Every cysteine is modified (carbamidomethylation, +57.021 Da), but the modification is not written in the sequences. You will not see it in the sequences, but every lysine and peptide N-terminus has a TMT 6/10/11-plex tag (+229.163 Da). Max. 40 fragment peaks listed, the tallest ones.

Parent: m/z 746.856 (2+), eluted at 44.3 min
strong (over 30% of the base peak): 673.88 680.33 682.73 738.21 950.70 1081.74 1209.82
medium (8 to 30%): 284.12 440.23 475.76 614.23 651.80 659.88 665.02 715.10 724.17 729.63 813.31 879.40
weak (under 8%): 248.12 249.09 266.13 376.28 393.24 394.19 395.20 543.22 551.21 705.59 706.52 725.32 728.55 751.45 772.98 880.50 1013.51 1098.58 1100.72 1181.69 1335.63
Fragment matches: y2-H2O+ = 266.13, y2+ = 284.12, b1+ = 393.24, y3-H2O+ = 394.19, y3-NH3+ = 395.20, y4+ = 543.22, b3+ = 551.21, y5+ = 614.23, b10-H2O++ = 665.02, b10++ = 673.88, b4+ = 680.33, precursor-H2O++ = 738.21, b5+ = 751.45, y7+ = 813.31, b6+ = 879.40, b6+ iso1 = 880.50, y9+ = 1013.51
Assignment: YSAEAQAMQHQ, probability 99%
Modified residues: only the fixed ones; Bonds covered: 9 of 10; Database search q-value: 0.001; Protein: Mucin-5B (MUC5B, Q9HC84); Protein positions: 5691-5701; Specificity: one end was not made by the enzyme; Residues the ladder does not order: M8-Q9

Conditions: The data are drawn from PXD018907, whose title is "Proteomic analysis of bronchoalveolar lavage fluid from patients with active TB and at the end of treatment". This sample is of Homo sapiens origin. Sample details: material: bronchoalveolar lavage fluid supernatant; mixed groups: active TB pretreatment and end of treatment in one TMT set; extract: albumin and IgG depleted, C18 StageTip fractionated peptides; fraction: fraction 1. Cleavage enzyme: trypsin. Instrument: Orbitrap Fusion Lumos; fragmentation: CID. Fragment masses are of low resolution, good to about 0.5 m/z.